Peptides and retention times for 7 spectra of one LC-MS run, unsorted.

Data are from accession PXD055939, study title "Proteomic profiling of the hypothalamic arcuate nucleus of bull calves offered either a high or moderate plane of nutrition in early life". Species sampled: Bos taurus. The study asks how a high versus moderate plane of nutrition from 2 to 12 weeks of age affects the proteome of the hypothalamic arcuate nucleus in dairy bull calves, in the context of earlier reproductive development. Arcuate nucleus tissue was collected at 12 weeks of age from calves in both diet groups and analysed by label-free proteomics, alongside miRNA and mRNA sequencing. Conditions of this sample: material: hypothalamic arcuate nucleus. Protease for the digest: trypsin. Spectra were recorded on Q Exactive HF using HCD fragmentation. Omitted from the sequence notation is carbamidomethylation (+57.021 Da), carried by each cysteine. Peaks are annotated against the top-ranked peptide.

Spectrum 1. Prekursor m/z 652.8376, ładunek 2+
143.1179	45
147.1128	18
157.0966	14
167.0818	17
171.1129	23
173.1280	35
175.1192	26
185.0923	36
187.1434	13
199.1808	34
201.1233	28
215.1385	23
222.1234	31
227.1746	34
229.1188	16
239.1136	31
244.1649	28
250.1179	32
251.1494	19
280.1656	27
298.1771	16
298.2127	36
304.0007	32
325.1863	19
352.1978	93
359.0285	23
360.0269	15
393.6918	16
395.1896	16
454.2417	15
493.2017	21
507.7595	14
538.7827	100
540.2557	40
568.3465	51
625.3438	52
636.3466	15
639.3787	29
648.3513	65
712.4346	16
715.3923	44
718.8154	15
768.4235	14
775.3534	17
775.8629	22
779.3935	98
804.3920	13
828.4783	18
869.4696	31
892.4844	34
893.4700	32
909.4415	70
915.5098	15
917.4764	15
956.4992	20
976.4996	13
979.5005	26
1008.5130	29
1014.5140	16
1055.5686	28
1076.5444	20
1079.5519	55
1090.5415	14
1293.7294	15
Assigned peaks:
y10++ 538.7827
y7 779.3935
y6 648.3513
y7-CH4SO 715.3923
y8 892.4844
a2 201.1233
y1 175.1192
y9 979.5005
y10 1076.5444
y8-CH4SO 828.4783
a3 298.1771
b4-H2O 395.1896
b2 229.1188
y9-CH4SO 915.5098
Rank 1: IDPSIMGGM[Oxidation]IVR [0.99]
tR = 66.2 min

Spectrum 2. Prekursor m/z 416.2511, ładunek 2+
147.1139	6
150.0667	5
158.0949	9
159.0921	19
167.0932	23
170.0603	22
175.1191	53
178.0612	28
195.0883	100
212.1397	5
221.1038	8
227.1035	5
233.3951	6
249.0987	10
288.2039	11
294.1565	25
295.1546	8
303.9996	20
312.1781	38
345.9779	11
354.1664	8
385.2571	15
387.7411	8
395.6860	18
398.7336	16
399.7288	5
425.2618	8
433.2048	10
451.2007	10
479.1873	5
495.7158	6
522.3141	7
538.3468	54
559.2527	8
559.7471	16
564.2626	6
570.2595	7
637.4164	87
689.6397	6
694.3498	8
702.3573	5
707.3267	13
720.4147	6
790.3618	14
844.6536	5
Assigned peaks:
b2 195.0883
y5 637.4164
y4 538.3468
y1 175.1191
y2 312.1781
b3 294.1565
a2 167.0932
y1-NH3 158.0949
y2-NH3 295.1546
y3 425.2618
y6++ 387.7411
Rank 1: GHVLLHR [0.99]
tR = 19.9 min

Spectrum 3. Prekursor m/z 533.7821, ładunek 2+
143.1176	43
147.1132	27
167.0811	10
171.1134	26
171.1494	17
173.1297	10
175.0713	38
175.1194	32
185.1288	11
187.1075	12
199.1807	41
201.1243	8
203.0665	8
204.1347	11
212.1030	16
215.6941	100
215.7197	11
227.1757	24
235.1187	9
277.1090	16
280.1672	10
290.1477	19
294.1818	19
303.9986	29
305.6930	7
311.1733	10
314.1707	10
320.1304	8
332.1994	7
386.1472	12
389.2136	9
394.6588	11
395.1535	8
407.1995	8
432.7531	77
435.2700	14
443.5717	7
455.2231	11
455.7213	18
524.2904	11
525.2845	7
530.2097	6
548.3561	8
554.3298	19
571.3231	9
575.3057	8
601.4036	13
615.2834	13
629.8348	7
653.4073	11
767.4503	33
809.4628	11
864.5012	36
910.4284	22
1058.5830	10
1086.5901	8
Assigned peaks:
y7++ 432.7531
a2 175.0713
y7 864.5012
y6 767.4503
y1 147.1132
y2 294.1818
y4 554.3298
y5 653.4073
int. PNV 311.1733
int. PNVFL 571.3231
b2 203.0665
Rank 1: DSPNVFLFK [0.99]
tR = 80.2 min

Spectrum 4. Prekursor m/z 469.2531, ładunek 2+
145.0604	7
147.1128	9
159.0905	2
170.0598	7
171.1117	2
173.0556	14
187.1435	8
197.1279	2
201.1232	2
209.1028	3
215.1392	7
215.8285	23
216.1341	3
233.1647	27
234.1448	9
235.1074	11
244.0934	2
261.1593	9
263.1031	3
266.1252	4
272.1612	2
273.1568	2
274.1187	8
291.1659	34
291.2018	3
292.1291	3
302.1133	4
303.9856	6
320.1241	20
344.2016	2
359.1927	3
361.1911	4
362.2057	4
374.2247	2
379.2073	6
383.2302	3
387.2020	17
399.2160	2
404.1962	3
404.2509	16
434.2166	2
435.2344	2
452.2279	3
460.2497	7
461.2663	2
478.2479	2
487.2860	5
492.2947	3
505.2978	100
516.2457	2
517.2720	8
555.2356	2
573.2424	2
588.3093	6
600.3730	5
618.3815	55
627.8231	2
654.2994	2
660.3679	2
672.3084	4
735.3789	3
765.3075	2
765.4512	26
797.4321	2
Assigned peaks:
y5 505.2978
y6 618.3815
y3 291.1659
int. FI-CO 233.1647
y7 765.4512
b3 320.1241
y4 404.2509
b2 173.0556
int. DF-CO 235.1074
int. FI 261.1593
y1 147.1128
y2 234.1448
int. IT-CO 187.1435
precursor-H2O++ 460.2497
a2 145.0604
int. IT 215.1392
y6-H2O 600.3730
y5-H2O 487.2860
int. FIT 362.2057
b3-H2O 302.1133
int. DF 263.1031
y7++ 383.2302
a3 292.1291
y2-H2O 216.1341
int. TIGS 359.1927
int. IT-H2O 197.1279
y7-H2O++ 374.2247
y3-H2O 273.1568
b5-H2O 516.2457
int. IG 171.1117
int. TIG 272.1612
Rank 1: GDFITIGSK [0.99]
tR = 55.1 min

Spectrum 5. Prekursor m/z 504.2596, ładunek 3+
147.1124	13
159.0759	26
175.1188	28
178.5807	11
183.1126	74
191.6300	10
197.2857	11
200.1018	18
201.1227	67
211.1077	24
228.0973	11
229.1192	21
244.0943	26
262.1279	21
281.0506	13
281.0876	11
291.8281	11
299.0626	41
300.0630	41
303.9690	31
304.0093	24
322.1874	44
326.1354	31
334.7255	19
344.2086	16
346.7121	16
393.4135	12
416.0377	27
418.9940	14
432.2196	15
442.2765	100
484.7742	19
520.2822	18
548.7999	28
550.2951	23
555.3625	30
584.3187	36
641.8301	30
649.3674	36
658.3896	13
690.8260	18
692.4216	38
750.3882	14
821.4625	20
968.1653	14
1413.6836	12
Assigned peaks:
y4 442.2765
a2 201.1227
y6 692.4216
y11++ 584.3187
b3-H2O 326.1354
y12++ 641.8301
y5 555.3625
y10++ 548.7999
y1 175.1188
int. DAG 244.0943
b2-H2O 211.1077
b2 229.1192
y7 821.4625
y8++ 484.7742
int. AGA 200.1018
y9++ 520.2822
y6++ 346.7121
Rank 1: EVDAGAFEHLPGLR [0.99]
tR = 73.7 min

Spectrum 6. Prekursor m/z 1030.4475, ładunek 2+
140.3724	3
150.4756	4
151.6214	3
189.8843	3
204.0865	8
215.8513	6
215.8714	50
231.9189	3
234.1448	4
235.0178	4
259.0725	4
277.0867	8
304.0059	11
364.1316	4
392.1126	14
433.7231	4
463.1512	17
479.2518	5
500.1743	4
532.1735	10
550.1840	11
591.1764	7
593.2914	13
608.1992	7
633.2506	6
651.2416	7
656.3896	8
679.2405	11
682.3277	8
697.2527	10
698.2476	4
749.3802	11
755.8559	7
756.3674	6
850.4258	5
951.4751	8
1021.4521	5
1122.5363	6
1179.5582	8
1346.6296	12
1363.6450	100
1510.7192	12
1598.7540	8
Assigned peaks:
y15 1363.6450
b4 463.1512
b3 392.1126
y6 593.2914
y16 1510.7192
y15-NH3 1346.6296
b5 550.1840
y8 749.3802
b6-H2O 679.2405
b5-H2O 532.1735
b6 697.2527
y15++ 682.3277
b2 277.0867
y10 951.4751
y13 1179.5582
y16++ 755.8559
y12 1122.5363
b6-CH4SO 633.2506
precursor-H2O++ 1021.4521
y9 850.4258
y5 479.2518
b2-H2O 259.0725
y2 234.1448
Rank 1: M[Oxidation]EDASFPSGGNTTGVNSASSK [0.99]
tR = 34.4 min

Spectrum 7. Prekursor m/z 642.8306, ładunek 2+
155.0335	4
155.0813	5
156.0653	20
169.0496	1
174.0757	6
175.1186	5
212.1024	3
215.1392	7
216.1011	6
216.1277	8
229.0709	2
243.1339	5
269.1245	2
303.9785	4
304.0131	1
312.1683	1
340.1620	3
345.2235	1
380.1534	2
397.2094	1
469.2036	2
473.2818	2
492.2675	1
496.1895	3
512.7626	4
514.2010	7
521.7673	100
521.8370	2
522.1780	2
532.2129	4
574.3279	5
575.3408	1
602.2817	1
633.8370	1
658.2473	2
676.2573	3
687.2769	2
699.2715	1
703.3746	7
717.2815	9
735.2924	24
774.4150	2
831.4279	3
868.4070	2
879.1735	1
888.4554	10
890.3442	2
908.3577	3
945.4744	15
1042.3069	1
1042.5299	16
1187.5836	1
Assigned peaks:
y11++ 521.7673
y11 1042.5299
y10 945.4744
y9 888.4554
y6 703.3746
a2 215.1392
b2 243.1339
int. PG 155.0813
y5 574.3279
y1 175.1186
y11-H2O++ 512.7626
int. PGGGA 340.1620
y8 831.4279
int. PGG 212.1024
y7 774.4150
int. PGGG 269.1245
y4 473.2818
int. PGGGAE 469.2036
y3 345.2235
b4 397.2094
Rank 1: LEPGGGAETQAVR [0.99]
tR = 27.3 min